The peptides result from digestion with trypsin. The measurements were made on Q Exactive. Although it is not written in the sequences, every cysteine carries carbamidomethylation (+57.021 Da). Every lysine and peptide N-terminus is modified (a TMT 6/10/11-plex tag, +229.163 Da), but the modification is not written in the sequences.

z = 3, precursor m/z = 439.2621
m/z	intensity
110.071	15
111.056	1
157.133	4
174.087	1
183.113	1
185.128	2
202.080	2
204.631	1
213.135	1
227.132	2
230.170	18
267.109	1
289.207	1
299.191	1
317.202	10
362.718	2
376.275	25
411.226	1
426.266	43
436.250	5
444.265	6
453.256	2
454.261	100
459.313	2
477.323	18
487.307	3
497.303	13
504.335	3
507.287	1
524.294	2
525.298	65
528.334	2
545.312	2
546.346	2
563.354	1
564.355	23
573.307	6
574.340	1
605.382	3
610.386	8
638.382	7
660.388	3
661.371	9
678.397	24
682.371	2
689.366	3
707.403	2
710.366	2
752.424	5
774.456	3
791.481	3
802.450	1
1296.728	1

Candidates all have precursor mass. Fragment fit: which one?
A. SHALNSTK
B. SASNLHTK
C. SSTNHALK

The answer is A, SHALNSTK. Ion matches (b and y): 10 for A, 3 for B and 2 for C.

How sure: 0.99
Fragment matches: 110.071 is imm H, 157.133 is int AL-CO, 174.087 is int NS-CO, 185.128 is int AL, 202.080 is int NS, 230.170 is intact tag, 289.207 is a1, 317.202 is b1, 376.275 is y1, 411.226 is b6-H2O++, 426.266 is a2, 436.250 is b2-H2O, 454.261 is b2, 459.313 is y2-H2O, 477.323 is y2, 497.303 is a3, 507.287 is b3-H2O, 525.298 is b3, 546.346 is y3-H2O, 564.355 is y3, 610.386 is a4, 638.382 is b4, 660.388 is y4-H2O, 661.371 is y4-NH3, 678.397 is y4, 752.424 is b5, 774.456 is y5-NH3, 791.481 is y5